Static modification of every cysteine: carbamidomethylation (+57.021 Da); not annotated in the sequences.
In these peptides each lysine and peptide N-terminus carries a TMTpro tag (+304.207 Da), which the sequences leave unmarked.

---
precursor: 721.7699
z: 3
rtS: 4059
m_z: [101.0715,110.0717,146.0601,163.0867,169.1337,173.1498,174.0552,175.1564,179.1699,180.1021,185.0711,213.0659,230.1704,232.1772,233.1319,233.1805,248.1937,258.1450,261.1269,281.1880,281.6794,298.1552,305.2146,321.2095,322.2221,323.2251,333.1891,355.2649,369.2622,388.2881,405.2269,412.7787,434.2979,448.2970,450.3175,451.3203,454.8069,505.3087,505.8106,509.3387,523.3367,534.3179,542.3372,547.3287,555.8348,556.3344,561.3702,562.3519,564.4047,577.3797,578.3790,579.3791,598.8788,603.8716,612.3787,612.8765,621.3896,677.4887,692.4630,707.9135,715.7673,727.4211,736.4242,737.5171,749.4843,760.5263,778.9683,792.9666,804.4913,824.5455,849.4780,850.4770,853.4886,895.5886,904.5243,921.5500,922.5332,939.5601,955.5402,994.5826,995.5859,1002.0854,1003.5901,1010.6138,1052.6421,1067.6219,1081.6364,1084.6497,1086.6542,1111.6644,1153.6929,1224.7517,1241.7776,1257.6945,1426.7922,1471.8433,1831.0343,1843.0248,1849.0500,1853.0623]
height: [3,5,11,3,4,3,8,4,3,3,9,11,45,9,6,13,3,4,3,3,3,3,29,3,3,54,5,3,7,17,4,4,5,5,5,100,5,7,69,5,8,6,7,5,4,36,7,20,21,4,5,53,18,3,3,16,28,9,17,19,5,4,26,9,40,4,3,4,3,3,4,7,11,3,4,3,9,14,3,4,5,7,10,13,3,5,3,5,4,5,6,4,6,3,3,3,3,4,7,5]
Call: KSADTLW[+3.9949]GIQK, fairly confident
Mods: oxidation to kynurenine on W7
Theoretical neutral mass: 2162.2881 Da
Share of listed intensity explained: 53%
Bond coverage: 10 of 10
Protein: L-lactate dehydrogenase A chain (LDHA, P00338)
Position in protein: 318-328
Precursor neutral mass: 2162.288 Da
Labelled peaks:
- 101.0715: imm. Q
- 281.6794: y(2)-NH3²⁺
- 305.2146: cleaved tag
- 369.2622: b(1)²⁺
- 412.7787: b(2)²⁺
- 434.2979: y(1)-NH3
- 448.2970: b(3)²⁺
- 451.3203: y(1)
- 505.8106: b(4)²⁺
- 547.3287: b(5)-H2O²⁺
- 556.3344: b(5)²⁺
- 561.3702: y(2)-H2O
- 562.3519: y(2)-NH3
- 579.3791: y(2)
- 603.8716: b(6)-H2O²⁺
- 612.8765: b(6)²⁺
- 692.4630: y(3)
- 707.9135: b(7)²⁺
- 715.7673: p-H2O³⁺
- 727.4211: b(8)-H2O²⁺
- 736.4242: b(8)²⁺
- 737.5171: b(1)
- 749.4843: y(4)
- 792.9666: b(9)²⁺
- 824.5455: b(2)
- 895.5886: b(3)
- 922.5332: y(5)-NH3
- 939.5601: y(5)
- 1010.6138: b(4)
- 1052.6421: y(6)
- 1111.6644: b(5)
- 1153.6929: y(7)
- 1224.7517: b(6)
- 1426.7922: y(10)
- 1471.8433: b(8)

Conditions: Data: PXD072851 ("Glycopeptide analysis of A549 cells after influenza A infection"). Recorded for this sample: organism: Homo sapiens; influenza A virus; strain: A549; material: cells; fraction: F13. Cleavage enzyme: trypsin. Fragmentation | HCD.